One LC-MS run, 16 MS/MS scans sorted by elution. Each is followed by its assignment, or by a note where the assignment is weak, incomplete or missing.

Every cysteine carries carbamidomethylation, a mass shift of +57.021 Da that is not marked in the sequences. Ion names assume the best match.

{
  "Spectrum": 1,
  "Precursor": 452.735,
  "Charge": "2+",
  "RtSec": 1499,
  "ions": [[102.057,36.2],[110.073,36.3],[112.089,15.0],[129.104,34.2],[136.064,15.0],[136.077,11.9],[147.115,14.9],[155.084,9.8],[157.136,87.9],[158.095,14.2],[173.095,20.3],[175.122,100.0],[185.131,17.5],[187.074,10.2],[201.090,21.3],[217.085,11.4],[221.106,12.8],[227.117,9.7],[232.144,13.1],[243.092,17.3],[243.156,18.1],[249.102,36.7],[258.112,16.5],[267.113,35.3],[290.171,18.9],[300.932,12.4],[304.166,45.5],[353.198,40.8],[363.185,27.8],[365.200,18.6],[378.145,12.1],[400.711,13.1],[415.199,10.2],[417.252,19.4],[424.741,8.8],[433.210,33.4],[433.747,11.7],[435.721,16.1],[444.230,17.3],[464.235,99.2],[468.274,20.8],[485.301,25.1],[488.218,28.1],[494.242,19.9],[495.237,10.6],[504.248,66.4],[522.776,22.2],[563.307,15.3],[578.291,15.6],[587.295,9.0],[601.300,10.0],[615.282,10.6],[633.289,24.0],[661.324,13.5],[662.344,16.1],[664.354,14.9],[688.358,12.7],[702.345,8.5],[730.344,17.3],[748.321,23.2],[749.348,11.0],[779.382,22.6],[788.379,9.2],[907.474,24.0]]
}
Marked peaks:
175.122	y1
304.166	y2
417.252	y3
661.324	y5
488.218	b4
601.300	b5
730.344	b6
158.095	y1-NH3
227.117	b2-NH3
102.057	Imm-E
112.089	Imm-R-NH3
Suggested sequence: SREDIER (0.90)
Molecular formula: C35H61N13O15; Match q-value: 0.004; Observed mass: 903.455 Da

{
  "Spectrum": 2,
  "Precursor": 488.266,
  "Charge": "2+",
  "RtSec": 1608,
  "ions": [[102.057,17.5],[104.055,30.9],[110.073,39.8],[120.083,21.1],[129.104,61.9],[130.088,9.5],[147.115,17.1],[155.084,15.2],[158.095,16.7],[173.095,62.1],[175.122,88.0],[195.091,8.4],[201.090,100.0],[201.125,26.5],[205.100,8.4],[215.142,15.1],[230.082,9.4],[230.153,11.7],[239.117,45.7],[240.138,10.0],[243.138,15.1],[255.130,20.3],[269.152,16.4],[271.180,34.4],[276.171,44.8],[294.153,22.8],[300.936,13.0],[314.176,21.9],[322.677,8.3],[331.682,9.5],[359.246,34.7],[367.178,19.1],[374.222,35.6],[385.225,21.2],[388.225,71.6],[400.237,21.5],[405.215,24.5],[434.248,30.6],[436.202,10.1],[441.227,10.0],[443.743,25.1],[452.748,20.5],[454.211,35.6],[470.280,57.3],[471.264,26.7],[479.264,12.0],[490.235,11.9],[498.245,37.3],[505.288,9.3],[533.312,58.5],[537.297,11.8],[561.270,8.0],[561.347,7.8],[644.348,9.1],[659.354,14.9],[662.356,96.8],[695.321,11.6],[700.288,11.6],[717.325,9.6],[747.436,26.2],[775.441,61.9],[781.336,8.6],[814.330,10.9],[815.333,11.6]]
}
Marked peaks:
175.122	y1
276.171	y2
405.215	y3
533.312	y4
662.356	y5
331.682	y5++
775.441	y6
388.225	y6++
452.748	y7++
201.090	b2
314.176	b3
158.095	y1-NH3
644.348	y5-H2O
322.677	y5-H2O++
443.743	y7-H2O++
173.095	a2
479.264	prec-H2O++
215.142	int. EI-CO
243.138	int. EI
102.057	Imm-E
Suggested sequence: AEIEKETR (0.99)
Molecular formula: C40H70N12O16; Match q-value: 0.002; Observed mass: 974.517 Da

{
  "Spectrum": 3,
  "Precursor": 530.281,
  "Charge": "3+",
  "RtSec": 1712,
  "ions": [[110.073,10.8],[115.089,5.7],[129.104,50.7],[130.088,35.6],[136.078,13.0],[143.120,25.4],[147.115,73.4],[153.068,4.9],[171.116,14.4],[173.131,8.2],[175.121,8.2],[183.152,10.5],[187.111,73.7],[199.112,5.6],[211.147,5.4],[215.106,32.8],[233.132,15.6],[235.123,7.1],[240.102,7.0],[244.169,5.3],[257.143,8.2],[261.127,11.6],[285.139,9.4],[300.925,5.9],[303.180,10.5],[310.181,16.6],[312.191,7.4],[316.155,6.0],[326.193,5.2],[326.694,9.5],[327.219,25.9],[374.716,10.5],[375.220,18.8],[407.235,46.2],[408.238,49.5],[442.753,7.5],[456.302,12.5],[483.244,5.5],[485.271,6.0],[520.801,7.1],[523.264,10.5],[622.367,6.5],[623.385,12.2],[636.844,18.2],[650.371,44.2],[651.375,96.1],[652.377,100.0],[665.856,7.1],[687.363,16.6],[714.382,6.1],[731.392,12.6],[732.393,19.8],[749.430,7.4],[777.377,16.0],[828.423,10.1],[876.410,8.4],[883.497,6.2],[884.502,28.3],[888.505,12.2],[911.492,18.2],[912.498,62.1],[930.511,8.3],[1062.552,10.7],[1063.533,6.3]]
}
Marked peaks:
147.115	y1
244.169	y2
171.116	y3++
714.382	y6
828.423	y7
483.244	y8++
636.844	y11++
687.363	y12++
215.106	b2
316.155	b3
129.104	y1-H2O
130.088	y1-NH3
523.264	y9-NH3++
187.111	a2
110.073	Imm-H
Suggested sequence: DVTPIPHNGCRPPK via the M+1 peak (0.99)
Molecular formula: C68H110N22O20S; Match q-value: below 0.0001; Observed mass: 1587.821 Da (M+1 peak)

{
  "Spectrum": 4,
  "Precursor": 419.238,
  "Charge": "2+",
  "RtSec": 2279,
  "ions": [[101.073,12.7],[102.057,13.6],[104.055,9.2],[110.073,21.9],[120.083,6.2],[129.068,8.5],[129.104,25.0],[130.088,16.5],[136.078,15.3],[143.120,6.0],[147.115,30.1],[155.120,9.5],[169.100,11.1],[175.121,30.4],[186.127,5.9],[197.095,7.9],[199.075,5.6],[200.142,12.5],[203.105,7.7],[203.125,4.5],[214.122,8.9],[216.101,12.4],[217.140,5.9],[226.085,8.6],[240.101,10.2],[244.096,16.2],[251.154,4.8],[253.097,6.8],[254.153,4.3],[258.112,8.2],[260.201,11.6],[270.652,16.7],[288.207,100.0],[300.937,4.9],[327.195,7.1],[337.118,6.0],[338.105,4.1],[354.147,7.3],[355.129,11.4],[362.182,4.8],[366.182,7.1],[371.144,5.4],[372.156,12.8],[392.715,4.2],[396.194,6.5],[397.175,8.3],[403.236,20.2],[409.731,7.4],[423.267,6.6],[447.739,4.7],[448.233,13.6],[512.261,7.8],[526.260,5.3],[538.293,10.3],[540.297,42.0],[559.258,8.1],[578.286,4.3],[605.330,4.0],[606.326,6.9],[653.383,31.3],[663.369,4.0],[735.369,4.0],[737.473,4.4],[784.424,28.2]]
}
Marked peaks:
147.115	y1
260.201	y2
423.267	y3
538.293	y4
130.088	y1-NH3
396.194	b4-H2O
397.175	b4-NH3
559.258	b5-H2O
101.073	a1
409.731	prec-H2O++
136.078	Imm-Y
Suggested sequence: QGLDYIK via the M+1 peak (0.95)
Molecular formula: C38H61N9O12; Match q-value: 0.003; Observed mass: 836.461 Da (M+1 peak)

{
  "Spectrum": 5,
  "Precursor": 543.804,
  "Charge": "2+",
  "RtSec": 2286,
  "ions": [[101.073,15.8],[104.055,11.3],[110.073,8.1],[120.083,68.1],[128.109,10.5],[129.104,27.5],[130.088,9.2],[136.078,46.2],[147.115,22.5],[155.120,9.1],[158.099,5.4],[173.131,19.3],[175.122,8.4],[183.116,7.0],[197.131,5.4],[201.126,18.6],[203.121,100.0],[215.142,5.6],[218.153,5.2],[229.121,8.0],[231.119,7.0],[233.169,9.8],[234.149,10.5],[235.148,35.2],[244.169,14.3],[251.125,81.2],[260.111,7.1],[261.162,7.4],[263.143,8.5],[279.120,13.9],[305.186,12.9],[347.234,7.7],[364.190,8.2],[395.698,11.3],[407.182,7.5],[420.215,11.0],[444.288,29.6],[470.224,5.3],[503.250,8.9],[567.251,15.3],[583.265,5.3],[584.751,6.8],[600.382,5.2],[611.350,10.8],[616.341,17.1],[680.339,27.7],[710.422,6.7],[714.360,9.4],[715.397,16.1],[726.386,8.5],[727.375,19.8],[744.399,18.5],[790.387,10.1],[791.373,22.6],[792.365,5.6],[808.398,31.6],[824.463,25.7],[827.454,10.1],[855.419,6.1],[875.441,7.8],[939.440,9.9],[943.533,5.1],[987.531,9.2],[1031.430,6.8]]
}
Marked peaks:
147.115	y1
347.234	y3
611.350	y5
710.422	y6
130.088	y1-NH3
420.215	y7-H2O++
104.055	Imm-M
136.078	Imm-Y
Suggested sequence: TKM[Oxidation]VTYTVK (0.35)
Observed mass: 1085.593 Da

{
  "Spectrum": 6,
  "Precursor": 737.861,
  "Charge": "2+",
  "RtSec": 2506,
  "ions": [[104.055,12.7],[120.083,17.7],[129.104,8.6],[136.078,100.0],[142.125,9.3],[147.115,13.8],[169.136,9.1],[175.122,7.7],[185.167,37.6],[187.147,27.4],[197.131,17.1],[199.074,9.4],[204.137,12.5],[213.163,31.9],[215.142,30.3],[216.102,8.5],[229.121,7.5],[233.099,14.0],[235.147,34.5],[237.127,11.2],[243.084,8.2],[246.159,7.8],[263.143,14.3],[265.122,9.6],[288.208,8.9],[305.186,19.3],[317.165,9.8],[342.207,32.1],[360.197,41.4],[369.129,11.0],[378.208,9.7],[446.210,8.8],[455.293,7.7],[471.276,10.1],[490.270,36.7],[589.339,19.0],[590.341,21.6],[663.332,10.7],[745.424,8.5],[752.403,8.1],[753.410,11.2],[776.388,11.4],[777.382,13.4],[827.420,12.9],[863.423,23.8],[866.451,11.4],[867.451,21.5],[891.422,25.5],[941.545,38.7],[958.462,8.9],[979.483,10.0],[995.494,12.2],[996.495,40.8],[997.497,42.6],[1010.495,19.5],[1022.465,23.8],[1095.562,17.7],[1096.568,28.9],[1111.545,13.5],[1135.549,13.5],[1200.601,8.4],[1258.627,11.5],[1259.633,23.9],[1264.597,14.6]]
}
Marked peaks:
147.115	y1
776.388	y7
863.423	y8
1010.495	y9
1111.545	y10
1258.627	y11
216.102	b3
129.104	y1-H2O
446.210	b5-H2O
120.083	Imm-F
1259.633	y11 isotope
Suggested sequence: GGTFTFSGESEQVK via the M+1 peak (0.90)
Molecular formula: C64H96N16O24; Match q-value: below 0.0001; Observed mass: 1473.707 Da (M+1 peak)

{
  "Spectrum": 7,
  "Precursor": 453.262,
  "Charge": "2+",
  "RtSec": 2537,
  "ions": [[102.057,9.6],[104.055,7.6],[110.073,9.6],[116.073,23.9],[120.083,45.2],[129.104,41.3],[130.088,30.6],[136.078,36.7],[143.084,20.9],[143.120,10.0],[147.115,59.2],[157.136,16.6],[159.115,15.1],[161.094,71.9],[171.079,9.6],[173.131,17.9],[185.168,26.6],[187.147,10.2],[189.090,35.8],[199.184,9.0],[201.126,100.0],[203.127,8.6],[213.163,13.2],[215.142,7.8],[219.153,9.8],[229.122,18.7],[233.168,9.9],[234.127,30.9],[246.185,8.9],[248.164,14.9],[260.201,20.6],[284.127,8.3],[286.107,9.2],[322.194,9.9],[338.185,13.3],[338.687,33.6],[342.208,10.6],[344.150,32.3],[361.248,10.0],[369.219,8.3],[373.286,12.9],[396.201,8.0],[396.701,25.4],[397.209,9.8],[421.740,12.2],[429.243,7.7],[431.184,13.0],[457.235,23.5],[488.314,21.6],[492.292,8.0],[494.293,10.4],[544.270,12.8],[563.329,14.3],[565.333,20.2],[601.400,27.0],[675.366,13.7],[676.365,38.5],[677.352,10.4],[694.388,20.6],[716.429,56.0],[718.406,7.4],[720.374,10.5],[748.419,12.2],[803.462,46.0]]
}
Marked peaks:
147.115	y1
260.201	y2
373.286	y3
488.314	y4
601.400	y5
716.429	y6
803.462	y7
189.090	b2
129.104	y1-H2O
130.088	y1-NH3
171.079	b2-H2O
286.107	b3-H2O
161.094	a2
342.208	int. IDL
344.150	int. DID
431.184	int. SDID
457.235	int. DIDL
Suggested sequence: TSDIDLIK via the M+1 peak (0.99)
Molecular formula: C39H69N9O15; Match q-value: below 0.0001; Observed mass: 904.509 Da (M+1 peak)

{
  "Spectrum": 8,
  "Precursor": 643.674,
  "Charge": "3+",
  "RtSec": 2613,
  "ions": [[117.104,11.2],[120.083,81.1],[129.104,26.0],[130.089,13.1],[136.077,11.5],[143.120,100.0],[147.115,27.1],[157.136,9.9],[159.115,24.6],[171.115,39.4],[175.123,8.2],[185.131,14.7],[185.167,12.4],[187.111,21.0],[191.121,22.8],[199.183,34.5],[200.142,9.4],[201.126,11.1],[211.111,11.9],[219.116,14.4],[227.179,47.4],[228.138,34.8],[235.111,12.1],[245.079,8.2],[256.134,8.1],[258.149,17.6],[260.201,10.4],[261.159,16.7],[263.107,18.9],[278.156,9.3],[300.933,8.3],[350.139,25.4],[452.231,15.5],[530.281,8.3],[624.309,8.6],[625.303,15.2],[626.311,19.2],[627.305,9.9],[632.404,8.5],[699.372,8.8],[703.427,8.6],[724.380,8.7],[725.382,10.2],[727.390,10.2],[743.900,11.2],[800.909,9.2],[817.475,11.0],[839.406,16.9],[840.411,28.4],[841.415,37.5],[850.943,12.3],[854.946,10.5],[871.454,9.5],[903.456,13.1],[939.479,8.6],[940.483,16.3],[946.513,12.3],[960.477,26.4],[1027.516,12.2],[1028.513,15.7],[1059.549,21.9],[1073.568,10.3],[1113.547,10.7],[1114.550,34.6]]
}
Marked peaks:
147.115	y1
278.156	y2
1028.513	y9
727.390	y14++
800.909	y15++
228.138	b2
725.382	b14++
129.104	y1-H2O
130.089	y1-NH3
211.111	b2-NH3
200.142	a2
Suggested sequence: VQVM[Oxidation]GGVVLHEGNIAEMK via the M+2 peak (0.85)
Molecular formula: C82H139N23O26S2; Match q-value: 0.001; Observed mass: 1928.000 Da (M+2 peak)

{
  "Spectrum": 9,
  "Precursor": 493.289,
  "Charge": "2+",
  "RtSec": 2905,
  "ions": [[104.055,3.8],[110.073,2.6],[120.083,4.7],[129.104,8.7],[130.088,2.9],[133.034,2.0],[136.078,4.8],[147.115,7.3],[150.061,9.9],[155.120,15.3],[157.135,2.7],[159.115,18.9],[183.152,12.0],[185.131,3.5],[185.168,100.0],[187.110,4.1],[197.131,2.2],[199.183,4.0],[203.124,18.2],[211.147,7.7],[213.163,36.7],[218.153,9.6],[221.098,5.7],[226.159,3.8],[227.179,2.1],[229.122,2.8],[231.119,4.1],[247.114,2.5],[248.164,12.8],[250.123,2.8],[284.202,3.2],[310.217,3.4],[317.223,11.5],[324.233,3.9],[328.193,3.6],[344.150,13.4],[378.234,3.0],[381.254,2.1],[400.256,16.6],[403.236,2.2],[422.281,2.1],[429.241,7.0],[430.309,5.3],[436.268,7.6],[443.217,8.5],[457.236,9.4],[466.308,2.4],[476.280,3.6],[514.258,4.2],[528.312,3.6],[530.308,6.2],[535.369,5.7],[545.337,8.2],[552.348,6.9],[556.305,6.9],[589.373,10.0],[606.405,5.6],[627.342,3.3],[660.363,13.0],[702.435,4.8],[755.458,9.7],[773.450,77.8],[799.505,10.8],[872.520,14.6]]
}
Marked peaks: no ion series assigned
Suggested sequence: unassigned
Observed mass: 984.563 Da

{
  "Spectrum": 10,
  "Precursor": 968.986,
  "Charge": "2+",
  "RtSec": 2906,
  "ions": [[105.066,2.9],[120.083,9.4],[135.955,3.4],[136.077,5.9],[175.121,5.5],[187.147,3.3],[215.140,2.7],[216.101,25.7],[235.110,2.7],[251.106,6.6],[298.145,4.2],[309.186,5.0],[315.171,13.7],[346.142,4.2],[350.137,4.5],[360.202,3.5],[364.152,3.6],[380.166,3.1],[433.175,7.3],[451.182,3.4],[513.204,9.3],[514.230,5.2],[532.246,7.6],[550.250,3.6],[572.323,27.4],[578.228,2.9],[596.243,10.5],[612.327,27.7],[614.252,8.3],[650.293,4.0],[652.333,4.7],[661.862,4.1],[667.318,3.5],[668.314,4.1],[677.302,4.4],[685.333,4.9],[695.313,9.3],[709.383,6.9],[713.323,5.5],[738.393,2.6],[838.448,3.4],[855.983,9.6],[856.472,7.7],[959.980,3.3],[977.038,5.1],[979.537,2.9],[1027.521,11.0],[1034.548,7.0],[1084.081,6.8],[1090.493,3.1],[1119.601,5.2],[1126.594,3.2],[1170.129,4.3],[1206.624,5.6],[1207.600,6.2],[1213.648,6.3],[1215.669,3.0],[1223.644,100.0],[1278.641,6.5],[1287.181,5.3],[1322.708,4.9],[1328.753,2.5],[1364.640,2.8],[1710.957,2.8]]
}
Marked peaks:
175.121	y1
572.323	y5
709.383	y6
1027.521	y9
1126.594	y10
1223.644	y11
612.327	y11++
1322.708	y12
661.862	y12++
251.106	b2
513.204	b4
614.252	b5
713.323	b6
1364.640	b12
838.448	y7-H2O
1206.624	y11-NH3
380.166	b3-H2O
596.243	b5-H2O
695.313	b6-H2O
685.333	a6
959.980	prec-NH3++
235.110	int. SF
346.142	int. FDT-H2O
350.137	int. SFD
364.152	int. FDT
652.333	int. PVGNFH
120.083	Imm-F
136.077	Imm-Y
Suggested sequence: YSFDTVPVGNFHPNSVR via the M+1 peak (0.99)
Molecular formula: C88H126N24O26; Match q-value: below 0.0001; Observed mass: 1935.957 Da (M+1 peak)

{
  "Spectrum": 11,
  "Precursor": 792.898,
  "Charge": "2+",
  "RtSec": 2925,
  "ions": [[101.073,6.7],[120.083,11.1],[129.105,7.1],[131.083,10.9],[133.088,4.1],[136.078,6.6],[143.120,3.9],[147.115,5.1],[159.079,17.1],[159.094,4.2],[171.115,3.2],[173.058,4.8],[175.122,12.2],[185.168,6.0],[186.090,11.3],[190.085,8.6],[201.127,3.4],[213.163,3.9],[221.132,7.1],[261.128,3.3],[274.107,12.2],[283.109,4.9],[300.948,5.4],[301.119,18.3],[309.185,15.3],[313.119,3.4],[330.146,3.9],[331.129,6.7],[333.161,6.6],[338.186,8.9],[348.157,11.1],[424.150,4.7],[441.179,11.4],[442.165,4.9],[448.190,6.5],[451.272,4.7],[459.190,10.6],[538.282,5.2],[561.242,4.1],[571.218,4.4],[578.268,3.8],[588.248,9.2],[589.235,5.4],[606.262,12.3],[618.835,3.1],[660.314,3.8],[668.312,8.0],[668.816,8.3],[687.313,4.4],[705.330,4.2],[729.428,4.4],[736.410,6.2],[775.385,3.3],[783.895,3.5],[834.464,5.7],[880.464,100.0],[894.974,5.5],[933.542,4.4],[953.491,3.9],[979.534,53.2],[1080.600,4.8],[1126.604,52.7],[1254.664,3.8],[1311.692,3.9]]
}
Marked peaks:
175.122	y1
338.186	y2
451.272	y3
736.410	y6
880.464	y8
979.534	y9
1126.604	y10
1254.664	y11
1311.692	y12
159.079	b2
274.107	b3
331.129	b4
459.190	b5
606.262	b6
705.330	b7
618.835	y11-H2O++
313.119	b4-H2O
441.179	b5-H2O
442.165	b5-NH3
588.248	b6-H2O
589.235	b6-NH3
687.313	b7-H2O
131.083	a2
578.268	a6
783.895	prec-H2O++
173.058	int. DG
186.090	int. GQ
301.119	int. DGQ
333.161	int. GQF
448.190	int. DGQF
101.073	Imm-Q
120.083	Imm-F
136.078	Imm-Y
Suggested sequence: SADGQFVSGGS[Formyl]ILYR (0.85)
Molecular formula: C69H105N19O24; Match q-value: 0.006; Observed mass: 1583.781 Da

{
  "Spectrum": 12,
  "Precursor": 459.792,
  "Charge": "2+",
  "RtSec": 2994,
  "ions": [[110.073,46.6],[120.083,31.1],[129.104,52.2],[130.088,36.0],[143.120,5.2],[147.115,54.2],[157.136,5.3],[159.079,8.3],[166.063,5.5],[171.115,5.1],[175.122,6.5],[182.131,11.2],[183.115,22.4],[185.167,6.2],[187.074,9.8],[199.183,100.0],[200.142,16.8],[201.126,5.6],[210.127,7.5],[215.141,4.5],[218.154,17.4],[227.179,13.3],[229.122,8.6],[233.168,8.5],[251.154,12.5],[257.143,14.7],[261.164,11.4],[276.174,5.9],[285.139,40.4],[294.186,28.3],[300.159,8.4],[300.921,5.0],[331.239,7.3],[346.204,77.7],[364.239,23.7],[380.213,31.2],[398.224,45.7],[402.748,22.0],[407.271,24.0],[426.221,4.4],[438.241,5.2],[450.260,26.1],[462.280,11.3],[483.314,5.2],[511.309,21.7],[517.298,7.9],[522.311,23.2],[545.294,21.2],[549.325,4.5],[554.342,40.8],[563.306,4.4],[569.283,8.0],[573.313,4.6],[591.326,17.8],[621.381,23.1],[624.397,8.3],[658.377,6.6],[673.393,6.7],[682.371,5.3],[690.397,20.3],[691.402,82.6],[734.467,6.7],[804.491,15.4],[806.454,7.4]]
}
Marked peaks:
147.115	y1
294.186	y2
407.271	y3
554.342	y4
691.402	y5
346.204	y5++
804.491	y6
402.748	y6++
227.179	b2
364.239	b3
511.309	b4
624.397	b5
129.104	y1-H2O
130.088	y1-NH3
276.174	y2-H2O
199.183	a2
483.314	a4
233.168	int. FL-CO
251.154	int. IH
257.143	int. HF-CO
261.164	int. FL
285.139	int. HF
398.224	int. IHF
545.294	int. HFLF
110.073	Imm-H
120.083	Imm-F
Suggested sequence: IIHFLFK via the M+1 peak (0.99)
Molecular formula: C48H72N10O8; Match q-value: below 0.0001; Observed mass: 917.569 Da (M+1 peak)

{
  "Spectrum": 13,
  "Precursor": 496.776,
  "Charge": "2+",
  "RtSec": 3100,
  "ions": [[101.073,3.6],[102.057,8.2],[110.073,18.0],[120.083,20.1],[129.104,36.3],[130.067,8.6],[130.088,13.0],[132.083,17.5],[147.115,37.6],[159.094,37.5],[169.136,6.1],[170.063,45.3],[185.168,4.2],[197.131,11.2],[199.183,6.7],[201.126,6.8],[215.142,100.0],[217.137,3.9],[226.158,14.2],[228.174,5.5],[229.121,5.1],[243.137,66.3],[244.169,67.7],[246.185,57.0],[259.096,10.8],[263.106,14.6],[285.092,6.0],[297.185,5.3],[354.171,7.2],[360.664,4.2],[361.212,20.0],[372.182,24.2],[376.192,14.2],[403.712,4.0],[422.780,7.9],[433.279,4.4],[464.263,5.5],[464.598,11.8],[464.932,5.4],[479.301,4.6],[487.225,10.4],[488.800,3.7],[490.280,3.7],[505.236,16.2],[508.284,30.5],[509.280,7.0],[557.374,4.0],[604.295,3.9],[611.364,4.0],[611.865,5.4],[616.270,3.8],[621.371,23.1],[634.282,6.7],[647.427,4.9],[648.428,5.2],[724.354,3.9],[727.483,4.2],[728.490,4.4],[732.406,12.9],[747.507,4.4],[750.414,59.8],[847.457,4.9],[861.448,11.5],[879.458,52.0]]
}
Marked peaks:
147.115	y1
246.185	y2
361.212	y3
508.284	y4
621.371	y5
750.414	y6
879.458	y7
243.137	b2
372.182	b3
129.104	y1-H2O
130.088	y1-NH3
228.174	y2-H2O
732.406	y6-H2O
861.448	y7-H2O
354.171	b3-H2O
215.142	a2
259.096	int. EE
263.106	int. FD
376.192	int. IFD
505.236	int. EIFD
102.057	Imm-E
120.083	Imm-F
Suggested sequence: IEEIFDVK (0.99)
Molecular formula: C46H73N9O15; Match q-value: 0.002; Observed mass: 991.537 Da

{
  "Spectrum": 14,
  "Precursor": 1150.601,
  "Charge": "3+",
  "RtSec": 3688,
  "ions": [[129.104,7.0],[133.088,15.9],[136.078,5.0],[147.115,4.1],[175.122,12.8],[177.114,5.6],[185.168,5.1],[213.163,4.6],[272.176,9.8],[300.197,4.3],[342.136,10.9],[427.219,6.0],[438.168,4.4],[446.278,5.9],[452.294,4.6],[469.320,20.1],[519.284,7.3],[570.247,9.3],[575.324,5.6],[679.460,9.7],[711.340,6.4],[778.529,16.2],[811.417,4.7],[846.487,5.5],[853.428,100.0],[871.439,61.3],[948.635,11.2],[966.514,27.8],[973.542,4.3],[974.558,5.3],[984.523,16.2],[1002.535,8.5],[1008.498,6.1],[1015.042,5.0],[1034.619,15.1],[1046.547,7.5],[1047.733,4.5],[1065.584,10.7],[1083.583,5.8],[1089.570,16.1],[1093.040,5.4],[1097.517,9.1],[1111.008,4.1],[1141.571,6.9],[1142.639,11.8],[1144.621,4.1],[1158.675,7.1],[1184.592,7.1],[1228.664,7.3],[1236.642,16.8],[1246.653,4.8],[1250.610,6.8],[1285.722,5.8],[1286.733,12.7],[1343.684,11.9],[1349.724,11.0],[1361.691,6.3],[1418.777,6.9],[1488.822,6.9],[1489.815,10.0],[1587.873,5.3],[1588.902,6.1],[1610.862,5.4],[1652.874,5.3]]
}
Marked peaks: no ion series assigned
Suggested sequence: not identified
Observed mass: 3448.781 Da

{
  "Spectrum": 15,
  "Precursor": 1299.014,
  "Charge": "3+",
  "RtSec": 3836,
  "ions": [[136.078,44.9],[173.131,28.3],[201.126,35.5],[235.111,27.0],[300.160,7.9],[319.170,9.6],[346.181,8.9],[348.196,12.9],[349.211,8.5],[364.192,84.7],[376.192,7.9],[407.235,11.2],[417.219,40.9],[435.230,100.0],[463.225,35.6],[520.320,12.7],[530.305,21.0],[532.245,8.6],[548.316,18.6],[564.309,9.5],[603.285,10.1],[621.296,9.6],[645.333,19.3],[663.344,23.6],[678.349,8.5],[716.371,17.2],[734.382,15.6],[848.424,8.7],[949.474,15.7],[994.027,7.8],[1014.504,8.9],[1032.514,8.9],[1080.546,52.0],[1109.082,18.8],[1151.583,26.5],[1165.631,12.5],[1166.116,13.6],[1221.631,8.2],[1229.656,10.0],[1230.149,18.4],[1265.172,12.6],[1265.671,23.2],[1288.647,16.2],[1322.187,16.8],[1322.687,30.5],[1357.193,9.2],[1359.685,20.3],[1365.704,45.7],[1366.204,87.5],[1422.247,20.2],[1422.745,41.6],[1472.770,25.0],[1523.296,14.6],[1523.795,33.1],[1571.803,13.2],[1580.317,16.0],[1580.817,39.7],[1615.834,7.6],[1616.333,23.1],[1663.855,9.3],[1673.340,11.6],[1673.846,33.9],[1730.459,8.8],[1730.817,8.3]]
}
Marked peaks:
349.211	y3
564.309	y5
678.349	y6
1080.546	y10
1151.583	y11
1288.647	y12
1359.685	y13
1472.770	y14
994.027	y19++
1109.082	y21++
1229.656	y23++
1265.172	y24++
1322.187	y25++
1365.704	y26++
1422.247	y27++
1523.296	y29++
1580.317	y30++
1615.834	y31++
1673.340	y32++
201.126	b2
364.192	b3
435.230	b4
548.316	b5
663.344	b6
734.382	b7
848.424	b8
949.474	b9
1357.193	y26-NH3++
1571.803	y30-NH3++
346.181	b3-H2O
417.219	b4-H2O
530.305	b5-H2O
645.333	b6-H2O
716.371	b7-H2O
1032.514	b10-H2O
173.131	a2
407.235	a4
520.320	a5
235.111	int. YA
300.160	int. ALD
348.196	int. IYA
463.225	int. YALD
136.078	Imm-Y
1230.149	y23++ isotope
1265.671	y24++ isotope
1322.687	y25++ isotope
1366.204	y26++ isotope
1422.745	y27++ isotope
1523.795	y29++ isotope
1580.817	y30++ isotope
1616.333	y31++ isotope
1673.846	y32++ isotope
Suggested sequence: SIYALDANTTLSNAQITETIQTAIAHAPSAFNSQTTK via the M+2 peak (0.95)
Molecular formula: C168H270N46O60; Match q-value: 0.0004; Observed mass: 3894.020 Da (M+2 peak)

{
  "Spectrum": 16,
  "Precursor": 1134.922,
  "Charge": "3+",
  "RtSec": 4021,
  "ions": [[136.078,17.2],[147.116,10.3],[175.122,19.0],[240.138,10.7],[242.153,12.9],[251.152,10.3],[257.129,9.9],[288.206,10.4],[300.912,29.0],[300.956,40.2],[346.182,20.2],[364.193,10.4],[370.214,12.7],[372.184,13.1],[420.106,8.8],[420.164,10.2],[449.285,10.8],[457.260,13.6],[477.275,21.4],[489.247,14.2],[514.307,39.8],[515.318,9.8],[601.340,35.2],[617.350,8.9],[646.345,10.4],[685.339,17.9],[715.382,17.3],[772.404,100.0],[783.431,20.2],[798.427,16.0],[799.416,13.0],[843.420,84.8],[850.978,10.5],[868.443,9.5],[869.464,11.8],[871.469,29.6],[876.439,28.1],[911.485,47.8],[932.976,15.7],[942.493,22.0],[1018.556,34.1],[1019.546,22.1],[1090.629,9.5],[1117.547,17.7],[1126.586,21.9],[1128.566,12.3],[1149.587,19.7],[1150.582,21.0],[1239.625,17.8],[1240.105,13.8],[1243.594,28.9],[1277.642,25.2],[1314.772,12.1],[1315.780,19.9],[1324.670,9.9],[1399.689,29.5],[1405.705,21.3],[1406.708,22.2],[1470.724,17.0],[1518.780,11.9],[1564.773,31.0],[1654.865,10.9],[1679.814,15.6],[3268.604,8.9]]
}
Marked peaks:
175.122	y1
288.206	y2
514.307	y4
601.340	y5
715.382	y6
772.404	y7
871.469	y8
1018.556	y9
1149.587	y10
1277.642	y11
1405.705	y12
1518.780	y13
251.152	b2
783.431	b6
911.485	b7
1126.586	b19++
876.439	b15-H2O++
932.976	b16-H2O++
1128.566	prec-NH3+++
370.214	int. LQQ
136.078	Imm-Y
1150.582	y10 isotope
1406.708	y12 isotope
Suggested sequence: IHYLQQQPVMDDSLTIIQQMFVGNSPELR via the M+2 peak (0.90)
Molecular formula: C150H238N40O46S2; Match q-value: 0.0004; Observed mass: 3401.744 Da (M+2 peak)

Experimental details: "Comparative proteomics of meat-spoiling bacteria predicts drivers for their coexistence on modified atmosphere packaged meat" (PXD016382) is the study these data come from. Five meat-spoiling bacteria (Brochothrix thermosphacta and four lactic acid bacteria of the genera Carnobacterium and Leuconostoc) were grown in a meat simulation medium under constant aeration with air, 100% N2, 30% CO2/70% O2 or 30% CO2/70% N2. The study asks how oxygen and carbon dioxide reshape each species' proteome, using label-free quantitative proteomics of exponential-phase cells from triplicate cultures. The sample: material: bacterial cells; medium: meat simulation medium; time: exponential growth phase. Digestion was done with trypsin. Fragmentation: HCD; instrument: Q Exactive HF-X.